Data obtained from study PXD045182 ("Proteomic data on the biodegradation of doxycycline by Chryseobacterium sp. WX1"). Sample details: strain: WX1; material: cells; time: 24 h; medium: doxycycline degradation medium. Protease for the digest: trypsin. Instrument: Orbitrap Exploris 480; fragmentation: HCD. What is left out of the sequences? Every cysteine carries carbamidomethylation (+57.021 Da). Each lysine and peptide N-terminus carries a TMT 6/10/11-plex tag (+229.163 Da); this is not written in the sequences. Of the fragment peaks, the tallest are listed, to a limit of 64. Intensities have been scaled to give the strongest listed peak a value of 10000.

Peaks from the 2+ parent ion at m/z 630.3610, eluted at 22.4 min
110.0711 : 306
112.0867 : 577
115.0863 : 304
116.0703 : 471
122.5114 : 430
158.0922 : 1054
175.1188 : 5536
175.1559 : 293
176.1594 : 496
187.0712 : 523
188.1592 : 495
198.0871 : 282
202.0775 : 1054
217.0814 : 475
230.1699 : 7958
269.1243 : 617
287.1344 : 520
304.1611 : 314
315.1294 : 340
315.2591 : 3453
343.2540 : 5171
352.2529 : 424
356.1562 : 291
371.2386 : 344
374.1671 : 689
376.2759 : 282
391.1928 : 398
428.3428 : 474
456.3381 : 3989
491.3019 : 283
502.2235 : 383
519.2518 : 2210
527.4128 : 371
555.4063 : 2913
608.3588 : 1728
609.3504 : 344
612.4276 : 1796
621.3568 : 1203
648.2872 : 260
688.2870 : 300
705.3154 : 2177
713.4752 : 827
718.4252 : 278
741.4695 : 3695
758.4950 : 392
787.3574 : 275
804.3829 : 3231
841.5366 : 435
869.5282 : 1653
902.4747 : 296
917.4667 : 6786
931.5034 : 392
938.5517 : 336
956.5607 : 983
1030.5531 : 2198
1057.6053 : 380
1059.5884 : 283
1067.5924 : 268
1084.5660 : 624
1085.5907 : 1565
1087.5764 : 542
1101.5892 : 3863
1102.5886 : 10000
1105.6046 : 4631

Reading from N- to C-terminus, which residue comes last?
That is arginine (R).

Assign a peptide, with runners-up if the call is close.
IIVGEQSER
Reliability: 99%

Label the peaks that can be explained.
112.0867 = immonium R-NH3, 158.0922 = y1-NH3, 175.1188 = y1, 187.0712 = int GE, 217.0814 = int SE, 230.1699 = whole tag, 287.1344 = y2-NH3, 304.1611 = y2, 315.1294 = int GEQ, 315.2591 = a1, 343.2540 = b1, 374.1671 = y3-NH3, 391.1928 = y3, 428.3428 = a2, 456.3381 = b2, 502.2235 = y4-NH3, 519.2518 = y4, 527.4128 = a3, 555.4063 = b3, 612.4276 = b4, 621.3568 = precursor-H2O²⁺, 688.2870 = y6-NH3, 705.3154 = y6, 713.4752 = a5, 741.4695 = b5, 787.3574 = y7-NH3, 804.3829 = y7, 841.5366 = a6, 869.5282 = b6, 917.4667 = y8, 938.5517 = b7-H2O, 956.5607 = b7, 1067.5924 = b8-H2O

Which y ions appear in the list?
y1, y2, y3, y4, y6, y7 and y8.